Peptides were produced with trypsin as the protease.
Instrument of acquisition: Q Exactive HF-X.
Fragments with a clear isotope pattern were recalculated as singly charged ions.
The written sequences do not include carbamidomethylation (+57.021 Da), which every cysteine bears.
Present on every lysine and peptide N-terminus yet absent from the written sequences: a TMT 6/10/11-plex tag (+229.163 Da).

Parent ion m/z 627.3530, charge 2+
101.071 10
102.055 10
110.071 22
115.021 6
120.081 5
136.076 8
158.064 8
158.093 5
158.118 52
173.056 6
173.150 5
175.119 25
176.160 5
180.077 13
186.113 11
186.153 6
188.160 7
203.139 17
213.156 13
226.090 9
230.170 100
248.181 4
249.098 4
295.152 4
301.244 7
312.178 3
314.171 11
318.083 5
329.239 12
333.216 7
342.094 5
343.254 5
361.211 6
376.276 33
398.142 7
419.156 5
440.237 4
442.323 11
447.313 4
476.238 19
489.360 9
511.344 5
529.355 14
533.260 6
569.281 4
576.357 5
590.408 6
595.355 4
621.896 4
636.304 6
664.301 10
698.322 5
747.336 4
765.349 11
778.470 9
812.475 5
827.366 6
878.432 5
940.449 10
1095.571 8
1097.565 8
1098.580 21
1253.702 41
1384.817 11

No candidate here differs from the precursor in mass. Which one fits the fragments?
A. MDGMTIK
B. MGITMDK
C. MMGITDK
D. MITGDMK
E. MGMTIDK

Answer: A, MDGMTIK. Matched b and y ion counts: 10 for A, 3 for B, 3 for C, 3 for D and 3 for E.

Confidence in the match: secure, 98%
Identified fragments:
  230.170 whole tag
  1253.702 precursor
  376.276 y1
  476.238 b2
  765.349 b5
  664.301 b4
  778.470 y5
  489.360 y2
  333.216 a1
  361.211 b1
  533.260 b3
  636.304 a4
  590.408 y3
  878.432 b6
  747.336 b5-H2O